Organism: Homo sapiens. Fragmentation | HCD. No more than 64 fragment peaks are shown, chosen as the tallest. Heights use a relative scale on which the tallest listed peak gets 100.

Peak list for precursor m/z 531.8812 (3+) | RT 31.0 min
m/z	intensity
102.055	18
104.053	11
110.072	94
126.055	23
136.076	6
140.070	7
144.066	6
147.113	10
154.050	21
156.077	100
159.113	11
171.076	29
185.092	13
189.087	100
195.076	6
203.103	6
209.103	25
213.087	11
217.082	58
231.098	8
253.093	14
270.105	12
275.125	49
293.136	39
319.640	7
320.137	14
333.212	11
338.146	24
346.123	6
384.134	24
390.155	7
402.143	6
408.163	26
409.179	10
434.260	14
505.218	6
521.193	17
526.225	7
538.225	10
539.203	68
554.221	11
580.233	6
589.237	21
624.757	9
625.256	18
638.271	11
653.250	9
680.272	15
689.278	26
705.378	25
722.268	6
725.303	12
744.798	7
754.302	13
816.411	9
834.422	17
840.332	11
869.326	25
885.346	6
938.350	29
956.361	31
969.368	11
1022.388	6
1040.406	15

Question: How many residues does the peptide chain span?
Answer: 14 residues in total.

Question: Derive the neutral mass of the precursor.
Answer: Subtract 1.00728 from the m/z and multiply the result by 3: 1592.622 Da.

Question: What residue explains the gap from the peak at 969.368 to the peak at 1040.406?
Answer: The step is 71.038; alanine (A) has residue mass 71.037 and matches it.

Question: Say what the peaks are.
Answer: 102.055 E immonium, 104.053 M immonium, 110.072 H immonium, 156.077 y1+, 189.087 a2+, 209.103 internal AH, 217.082 b2+, 253.093 internal DH, 270.105 y4++, 275.125 y2-H2O+, 293.136 y2+, 319.640 y5++, 320.137 internal EAH-H2O, 338.146 internal EAH, 346.123 b3+, 384.134 internal MDH, 390.155 y3-H2O+, 408.163 y3+, 521.193 y4-H2O+, 526.225 a5+, 539.203 y4+, 554.221 b5+, 580.233 y10-H2O++, 589.237 y10++, 624.757 y11++, 625.256 b6+, 638.271 y5+, 680.272 y12-H2O++, 689.278 y12++, 725.303 y6+, 744.798 y13-H2O++, 754.302 b7+, 840.332 y7+, 869.326 b8+, 938.350 b9-H2O+, 956.361 b9+, 969.368 y8+, 1040.406 y9+

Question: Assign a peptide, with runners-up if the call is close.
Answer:
#1 SEEAHAEDSVMDHH | secure, 99%

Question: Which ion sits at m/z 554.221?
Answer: Identity of m/z 554.221: b5+ - the first 5 residues (SEEAH), charge 1+.

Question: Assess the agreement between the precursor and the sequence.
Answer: From the calculated m/z, 531.8793, an error of +3.5 ppm follows.

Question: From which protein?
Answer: SERPINE1 mRNA-binding protein 1 (SERBP1, Q8NC51), residues 330 to 343.

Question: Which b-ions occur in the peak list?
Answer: b2, b3, b5, b6, b7, b8 and b9.